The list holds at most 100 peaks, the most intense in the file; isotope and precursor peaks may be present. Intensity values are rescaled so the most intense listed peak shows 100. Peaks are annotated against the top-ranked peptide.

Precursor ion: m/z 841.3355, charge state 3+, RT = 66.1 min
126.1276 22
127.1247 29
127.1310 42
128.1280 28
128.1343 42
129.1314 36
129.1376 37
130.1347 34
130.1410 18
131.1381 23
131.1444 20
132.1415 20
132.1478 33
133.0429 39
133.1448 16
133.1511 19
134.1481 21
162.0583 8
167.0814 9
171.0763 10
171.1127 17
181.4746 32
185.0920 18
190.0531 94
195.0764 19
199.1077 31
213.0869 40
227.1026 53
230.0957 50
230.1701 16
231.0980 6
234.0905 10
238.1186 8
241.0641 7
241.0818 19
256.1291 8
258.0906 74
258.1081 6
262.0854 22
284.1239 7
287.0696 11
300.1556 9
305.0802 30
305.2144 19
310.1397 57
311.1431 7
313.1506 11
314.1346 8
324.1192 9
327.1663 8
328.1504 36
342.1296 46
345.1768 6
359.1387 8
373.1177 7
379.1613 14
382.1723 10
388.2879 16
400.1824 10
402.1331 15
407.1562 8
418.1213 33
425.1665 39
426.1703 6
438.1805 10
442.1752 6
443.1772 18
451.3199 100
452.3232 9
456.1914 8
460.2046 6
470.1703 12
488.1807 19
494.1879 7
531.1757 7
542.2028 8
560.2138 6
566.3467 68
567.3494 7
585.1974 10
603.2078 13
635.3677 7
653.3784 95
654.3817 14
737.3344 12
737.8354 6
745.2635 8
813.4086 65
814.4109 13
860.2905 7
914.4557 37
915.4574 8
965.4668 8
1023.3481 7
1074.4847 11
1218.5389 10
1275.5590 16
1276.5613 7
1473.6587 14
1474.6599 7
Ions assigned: reporter ion 126.1276, reporter ion 127.1247, reporter ion 127.1310, reporter ion 128.1280, reporter ion 128.1343, reporter ion 129.1314, reporter ion 129.1376, reporter ion 130.1347, reporter ion 130.1410, reporter ion 131.1381, reporter ion 131.1444, reporter ion 132.1415, reporter ion 132.1478, Imm-C(cam) 133.0429, reporter ion 133.1448, reporter ion 133.1511, reporter ion 134.1481, a1 162.0583, b1 190.0531, int. PTG-H2O 238.1186, b2-CH4SO 241.0818, int. PTG 256.1291, b2-H2O 287.0696, b2 305.0802, intact tag 305.2144, int. PET-H2O 310.1397, int. PET-H2O+i 311.1431, int. PTGG 313.1506, int. DPE-H2O 324.1192, int. PET 328.1504, int. DPE 342.1296, int. TC[Carbamidomethyl]P 359.1387, int. PTGGS 400.1824, b3 402.1331, int. C[Carbamidomethyl]PC[Carbamidomethyl] 418.1213, int. DPET 443.1772, y1 451.3199, y1+i 452.3232, int. PC[Carbamidomethyl]PT 456.1914, int. PETC[Carbamidomethyl] 488.1807, b4 531.1757, int. PTGGSC[Carbamidomethyl] 560.2138, y2 566.3467, y2+i 567.3494, y3-H2O 635.3677, y3 653.3784, y3+i 654.3817, y11²⁺ 737.3344, y11²⁺+i 737.8354, int. PETC[Carbamidomethyl]PC[Carbamidomethyl] 745.2635, y4 813.4086, y4+i 814.4109, y5 914.4557, y5+i 915.4574, y6 1074.4847, y8 1218.5389, y9 1275.5590, y9+i 1276.5613, y11 1473.6587, y11+i 1474.6599
Rank 1: [Acetyl]-M[Oxidation]DPETC[Carbamidomethyl]PC[Carbamidomethyl]PTGGSC[Carbamidomethyl]TC[Carbamidomethyl]SDK[TMTpro]
Posterior probability: 0.99
Other candidates: none in contention
Molecular formula: C91[13C]7H157N25[15N]2O40S5
Matched intensity: 69%
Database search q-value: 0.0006
Source protein: Metallothionein-3 (Mt3, P28184)
Position in protein: 1-19
Organism: Mus musculus
Observed mass: 2520.985 Da
Residues the ladder does not order: T5-C8, P9-T10, G12-S13

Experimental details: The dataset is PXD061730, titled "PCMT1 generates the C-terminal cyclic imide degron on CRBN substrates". Species in the dataset: Homo sapiens and Mus musculus. Digestion was done with trypsin. MS instrument: Orbitrap Eclipse | fragmentation: HCD.